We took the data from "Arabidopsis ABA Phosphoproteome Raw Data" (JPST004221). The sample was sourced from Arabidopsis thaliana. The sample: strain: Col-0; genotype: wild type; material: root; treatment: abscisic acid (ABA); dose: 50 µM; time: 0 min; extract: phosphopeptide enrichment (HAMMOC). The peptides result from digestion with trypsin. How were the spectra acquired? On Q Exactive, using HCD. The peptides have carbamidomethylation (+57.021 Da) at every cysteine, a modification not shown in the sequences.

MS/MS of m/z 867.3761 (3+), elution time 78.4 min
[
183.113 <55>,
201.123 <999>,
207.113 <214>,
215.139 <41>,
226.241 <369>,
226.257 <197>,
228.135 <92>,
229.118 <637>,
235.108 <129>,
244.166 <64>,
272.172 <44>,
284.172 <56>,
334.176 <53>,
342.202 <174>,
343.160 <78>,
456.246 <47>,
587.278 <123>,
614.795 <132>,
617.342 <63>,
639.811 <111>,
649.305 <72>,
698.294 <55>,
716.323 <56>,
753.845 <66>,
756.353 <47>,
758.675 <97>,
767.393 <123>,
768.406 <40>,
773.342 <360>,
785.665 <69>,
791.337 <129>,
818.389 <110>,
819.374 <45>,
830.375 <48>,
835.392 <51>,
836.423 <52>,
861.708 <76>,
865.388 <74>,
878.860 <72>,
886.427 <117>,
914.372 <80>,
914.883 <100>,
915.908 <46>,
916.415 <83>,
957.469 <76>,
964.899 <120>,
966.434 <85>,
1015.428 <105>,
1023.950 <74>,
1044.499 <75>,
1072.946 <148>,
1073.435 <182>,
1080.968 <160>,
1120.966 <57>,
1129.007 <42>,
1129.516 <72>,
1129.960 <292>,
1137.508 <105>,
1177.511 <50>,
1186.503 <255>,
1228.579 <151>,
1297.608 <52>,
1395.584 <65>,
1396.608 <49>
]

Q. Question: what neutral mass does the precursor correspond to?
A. 2599.106 Da [(m/z − 1.00728) × 3].

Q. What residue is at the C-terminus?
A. K, lysine.

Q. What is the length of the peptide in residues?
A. The peptide has 24 residues.

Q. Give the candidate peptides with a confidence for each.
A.
1. DILNDTTAM(ox)DVS(ph)PSSAIGESSEHK (secure, 99%)

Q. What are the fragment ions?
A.
201.123,a2
207.113,y3++
228.135,int(LN)
229.118,b2
284.172,y2
342.202,b3
343.160,int(LND)
456.246,b4
587.278,y5
614.795,y12++
649.305,y13-H3PO4++
698.294,y13++
716.323,y6
773.342,y7
791.337,y22+++
861.708,precursor-NH3+++
865.388,y17-H3PO4++
878.860,y16++
886.427,y8
914.372,y17++
915.908,y18-H3PO4++
916.415,y18-H3PO4++ iso1
957.469,y9
964.899,y18++
966.434,y19-H3PO4++
1015.428,y19++
1023.950,y20-H3PO4++
1044.499,y10
1072.946,y20++
1080.968,y21-H3PO4++
1120.966,y21-H2O++
1129.960,y21++
1137.508,y22-H3PO4++
1186.503,y22++
1228.579,y12
1297.608,y13-H3PO4
1395.584,y13